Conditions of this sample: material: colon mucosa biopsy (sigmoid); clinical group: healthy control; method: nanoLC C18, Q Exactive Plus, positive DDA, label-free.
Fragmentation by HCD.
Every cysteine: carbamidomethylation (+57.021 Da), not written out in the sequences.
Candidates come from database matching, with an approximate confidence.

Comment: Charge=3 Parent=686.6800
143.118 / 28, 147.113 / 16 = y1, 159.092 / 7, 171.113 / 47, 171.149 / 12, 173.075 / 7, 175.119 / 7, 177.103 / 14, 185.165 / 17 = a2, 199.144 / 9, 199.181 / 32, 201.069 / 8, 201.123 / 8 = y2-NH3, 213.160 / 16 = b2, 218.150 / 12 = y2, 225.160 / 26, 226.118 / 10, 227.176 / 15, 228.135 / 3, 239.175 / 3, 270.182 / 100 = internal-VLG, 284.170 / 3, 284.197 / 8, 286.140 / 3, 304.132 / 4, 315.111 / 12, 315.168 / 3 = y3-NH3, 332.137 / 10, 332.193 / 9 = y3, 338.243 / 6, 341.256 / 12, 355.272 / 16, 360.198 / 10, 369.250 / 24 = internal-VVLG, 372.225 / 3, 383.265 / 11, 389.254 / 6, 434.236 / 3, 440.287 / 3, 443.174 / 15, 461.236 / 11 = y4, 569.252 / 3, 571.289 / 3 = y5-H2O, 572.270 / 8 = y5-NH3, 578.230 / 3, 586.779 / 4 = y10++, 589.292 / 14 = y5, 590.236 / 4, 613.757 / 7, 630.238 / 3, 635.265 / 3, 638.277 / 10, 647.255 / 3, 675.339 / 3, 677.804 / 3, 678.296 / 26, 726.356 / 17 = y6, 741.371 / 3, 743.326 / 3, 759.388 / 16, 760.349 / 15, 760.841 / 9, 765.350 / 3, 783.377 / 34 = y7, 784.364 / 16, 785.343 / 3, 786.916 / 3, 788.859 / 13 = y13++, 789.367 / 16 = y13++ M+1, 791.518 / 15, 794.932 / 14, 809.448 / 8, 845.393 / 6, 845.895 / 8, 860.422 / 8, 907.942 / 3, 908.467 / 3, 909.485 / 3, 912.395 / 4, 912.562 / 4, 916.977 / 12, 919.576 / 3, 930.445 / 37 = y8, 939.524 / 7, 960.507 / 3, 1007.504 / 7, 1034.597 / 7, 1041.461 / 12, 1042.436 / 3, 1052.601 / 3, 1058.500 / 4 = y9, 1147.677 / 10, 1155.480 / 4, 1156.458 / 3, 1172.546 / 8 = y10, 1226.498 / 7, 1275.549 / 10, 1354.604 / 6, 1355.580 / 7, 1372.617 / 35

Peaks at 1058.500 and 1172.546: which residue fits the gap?
Gap: 114.046 | Match: asparagine (N) | Residue mass: 114.043

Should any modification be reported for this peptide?
No modification to report.

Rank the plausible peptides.
LVVLGFPCNQFGHQENAK
Confidence in the match: 95%
Runners-up: n/a

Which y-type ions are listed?
y1, y2, y3, y4, y5, y6, y7, y8, y9, y10 and y13.

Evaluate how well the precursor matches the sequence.
The deviation from the calculated m/z of 686.6790 is +1.4 ppm.

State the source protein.
Glutathione peroxidase 1 (GPX1, P07203), residues 71 to 88.

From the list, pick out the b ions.
b2.